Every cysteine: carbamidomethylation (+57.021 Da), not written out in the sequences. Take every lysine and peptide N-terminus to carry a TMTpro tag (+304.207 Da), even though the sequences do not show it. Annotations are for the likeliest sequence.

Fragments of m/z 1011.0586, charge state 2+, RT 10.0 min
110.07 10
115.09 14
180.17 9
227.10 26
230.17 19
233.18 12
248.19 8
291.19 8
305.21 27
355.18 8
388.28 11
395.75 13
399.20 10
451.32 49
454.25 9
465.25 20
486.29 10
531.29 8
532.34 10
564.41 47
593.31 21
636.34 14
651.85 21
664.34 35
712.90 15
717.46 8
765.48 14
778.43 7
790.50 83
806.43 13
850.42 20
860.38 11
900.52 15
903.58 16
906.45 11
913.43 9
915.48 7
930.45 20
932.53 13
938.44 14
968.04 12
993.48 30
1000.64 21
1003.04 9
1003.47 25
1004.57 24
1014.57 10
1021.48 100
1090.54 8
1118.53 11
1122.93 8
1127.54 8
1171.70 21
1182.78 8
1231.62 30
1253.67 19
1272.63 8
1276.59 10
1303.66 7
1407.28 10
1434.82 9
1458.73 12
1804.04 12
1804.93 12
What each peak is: 451.32 is y1, 564.41 is y2, 790.50 is y4, 903.58 is y5, 1000.64 is y6, 1171.70 is y8, 465.25 is b1, 593.31 is b2, 664.34 is b3, 850.42 is b4, 1021.48 is b6, 1118.53 is b7, 1231.62 is b8, 1003.47 is b6-H2O, 636.34 is a3, 993.48 is a6, 1090.54 is a7, 227.10 is PE internal, 305.21 is tag ion
Interpretation: CQAWGNPLPELK (confidence 0.99)
Modified residues: only the fixed ones
Theoretical neutral mass: 2020.1061 Da
Source protein: Intercellular adhesion molecule 1 (ICAM1, P05362)
Protein's organism: Homo sapiens
Termini: one end was not made by the enzyme
Order taken from the database: G5-N6, P9-E10

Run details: Sample source (organism): Homo sapiens. Sample details: run type: fraction series; material: spinal cord tissue; extract: high-pH reversed-phase peptide fraction; fraction: 06. Digest: trypsin. Precursors were fragmented using HCD; instrument: Orbitrap Astral.